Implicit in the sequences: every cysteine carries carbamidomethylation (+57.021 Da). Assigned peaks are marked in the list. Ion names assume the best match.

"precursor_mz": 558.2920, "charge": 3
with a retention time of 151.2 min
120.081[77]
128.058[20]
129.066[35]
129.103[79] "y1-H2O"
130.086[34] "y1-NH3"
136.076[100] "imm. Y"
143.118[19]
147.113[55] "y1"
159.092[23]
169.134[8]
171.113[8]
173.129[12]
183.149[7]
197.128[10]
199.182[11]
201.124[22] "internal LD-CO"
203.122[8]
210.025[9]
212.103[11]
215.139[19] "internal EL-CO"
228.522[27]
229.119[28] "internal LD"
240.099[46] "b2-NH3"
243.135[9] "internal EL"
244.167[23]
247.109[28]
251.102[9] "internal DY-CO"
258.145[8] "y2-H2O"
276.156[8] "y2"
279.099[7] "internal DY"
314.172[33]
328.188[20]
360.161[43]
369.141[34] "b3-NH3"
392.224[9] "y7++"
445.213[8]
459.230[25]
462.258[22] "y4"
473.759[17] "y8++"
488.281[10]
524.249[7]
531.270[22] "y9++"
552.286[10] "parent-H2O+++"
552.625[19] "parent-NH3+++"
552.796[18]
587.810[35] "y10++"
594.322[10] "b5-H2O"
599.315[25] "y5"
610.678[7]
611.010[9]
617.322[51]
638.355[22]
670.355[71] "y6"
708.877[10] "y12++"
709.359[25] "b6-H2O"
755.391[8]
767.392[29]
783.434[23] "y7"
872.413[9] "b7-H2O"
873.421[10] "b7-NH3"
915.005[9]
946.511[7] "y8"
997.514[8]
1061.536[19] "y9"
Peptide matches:
  QQELLDYIAHSVEK, almost certain, 99%
Theoretical neutral mass: 1671.8468 Da; Intensity explained: 55%; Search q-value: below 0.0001; From protein: Cytochrome P450 2B9 (Cyp2b9, P12790); Organism: Mus musculus; Residues the ladder does not order: E3-L4, S11-V12

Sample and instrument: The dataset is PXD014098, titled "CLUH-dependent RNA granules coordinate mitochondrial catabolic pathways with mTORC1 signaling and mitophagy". The sample was obtained from Mus musculus. Conditions of this sample: material: primary hepatocytes; genotype: liver-specific Cluh knockout. Peptides were produced with trypsin as the protease. The measurements used Q Exactive as the mass spectrometer and HCD for fragmentation.